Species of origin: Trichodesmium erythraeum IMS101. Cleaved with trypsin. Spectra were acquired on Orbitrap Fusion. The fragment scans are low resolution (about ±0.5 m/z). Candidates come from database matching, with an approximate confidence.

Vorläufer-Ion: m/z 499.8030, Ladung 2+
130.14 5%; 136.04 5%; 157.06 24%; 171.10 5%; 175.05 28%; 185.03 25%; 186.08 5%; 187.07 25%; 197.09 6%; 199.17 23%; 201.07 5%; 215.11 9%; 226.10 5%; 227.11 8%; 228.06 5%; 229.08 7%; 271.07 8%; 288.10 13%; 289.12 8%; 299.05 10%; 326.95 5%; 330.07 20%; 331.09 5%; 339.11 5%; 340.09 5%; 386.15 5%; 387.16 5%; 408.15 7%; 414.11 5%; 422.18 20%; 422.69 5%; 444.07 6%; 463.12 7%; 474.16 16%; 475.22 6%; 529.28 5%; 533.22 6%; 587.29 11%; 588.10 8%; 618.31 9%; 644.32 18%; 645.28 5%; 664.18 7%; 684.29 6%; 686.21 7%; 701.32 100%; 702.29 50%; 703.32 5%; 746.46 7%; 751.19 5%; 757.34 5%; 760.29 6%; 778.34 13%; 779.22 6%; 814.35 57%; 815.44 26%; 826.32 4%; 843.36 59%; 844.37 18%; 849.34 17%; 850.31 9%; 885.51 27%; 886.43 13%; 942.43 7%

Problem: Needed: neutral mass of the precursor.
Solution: 997.591 Da = 2 × (m/z − 1.00728).

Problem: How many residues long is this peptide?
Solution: It contains 10 residues.

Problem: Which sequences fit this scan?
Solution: IAIGGIGELR (prob. 99%)

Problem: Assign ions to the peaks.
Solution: 701.32 y7; 814.35 y8; 702.29 y7 iso1; 175.05 y1; 885.51 y9; 815.44 y8 iso1; 185.03 b2; 157.06 a2 or y1-H2O; 644.32 y6; 474.16 y4; 288.10 y2; 886.43 y9 iso1; 587.29 y5; 271.07 y2-NH3; 475.22 y4 iso1; 684.29 y7-NH3; 645.28 y6 iso1